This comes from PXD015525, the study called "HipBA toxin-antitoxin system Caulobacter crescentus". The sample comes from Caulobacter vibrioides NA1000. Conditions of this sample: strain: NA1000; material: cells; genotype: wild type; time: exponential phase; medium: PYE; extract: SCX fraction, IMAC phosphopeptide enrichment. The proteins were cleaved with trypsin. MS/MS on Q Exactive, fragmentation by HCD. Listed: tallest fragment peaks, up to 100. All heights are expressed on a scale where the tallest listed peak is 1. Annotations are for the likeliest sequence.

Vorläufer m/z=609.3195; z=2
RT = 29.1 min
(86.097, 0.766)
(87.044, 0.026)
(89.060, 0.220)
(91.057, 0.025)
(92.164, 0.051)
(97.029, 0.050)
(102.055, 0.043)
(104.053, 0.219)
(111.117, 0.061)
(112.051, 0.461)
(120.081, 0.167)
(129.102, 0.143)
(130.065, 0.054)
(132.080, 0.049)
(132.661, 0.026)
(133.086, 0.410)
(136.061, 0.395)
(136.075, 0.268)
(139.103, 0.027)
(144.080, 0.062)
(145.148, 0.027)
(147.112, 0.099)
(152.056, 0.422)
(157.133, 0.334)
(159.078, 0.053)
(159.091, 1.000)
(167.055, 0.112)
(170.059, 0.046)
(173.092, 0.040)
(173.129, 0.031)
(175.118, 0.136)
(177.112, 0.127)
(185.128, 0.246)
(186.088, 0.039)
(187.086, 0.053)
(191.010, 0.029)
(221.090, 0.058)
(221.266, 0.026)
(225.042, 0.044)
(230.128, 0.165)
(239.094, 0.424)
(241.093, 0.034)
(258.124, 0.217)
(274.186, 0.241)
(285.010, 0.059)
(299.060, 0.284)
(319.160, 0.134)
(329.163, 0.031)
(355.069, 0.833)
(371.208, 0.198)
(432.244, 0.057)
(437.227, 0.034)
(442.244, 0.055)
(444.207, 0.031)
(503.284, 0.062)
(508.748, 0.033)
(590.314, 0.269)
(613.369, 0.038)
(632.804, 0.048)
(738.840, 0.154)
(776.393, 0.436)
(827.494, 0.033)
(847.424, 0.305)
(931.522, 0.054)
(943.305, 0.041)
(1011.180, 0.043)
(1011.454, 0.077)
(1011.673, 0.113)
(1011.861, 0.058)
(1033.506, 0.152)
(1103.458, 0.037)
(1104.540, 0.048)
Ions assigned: 147.112 y1 +K; 319.160 y3 +GD; 432.244 y4 +L; 503.284 y5 +A; 590.314 y6 +S; 776.393 y7 +W; 847.424 y8 +A; 1033.506 y9 +W; 1104.540 y10 +A; 185.128 b2 +IA; 371.208 b3 +W; 442.244 b4 +A; 129.102 y1-H2O; 508.748 y9-NH3++; 157.133 a2; 329.163 int AWA; 86.097 imm(L/I); 159.091 imm(W)
Sequence: IAWAWSALGDK
Est. probability: 0.99
Not ruled out: n/a
Modifications: none | Formula: C58H84N14O15 | Calculated monoisotopic mass: 1216.6241 Da | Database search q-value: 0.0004 | Measured neutral mass: 1216.624 Da | Residues the ladder does not order: G9-D10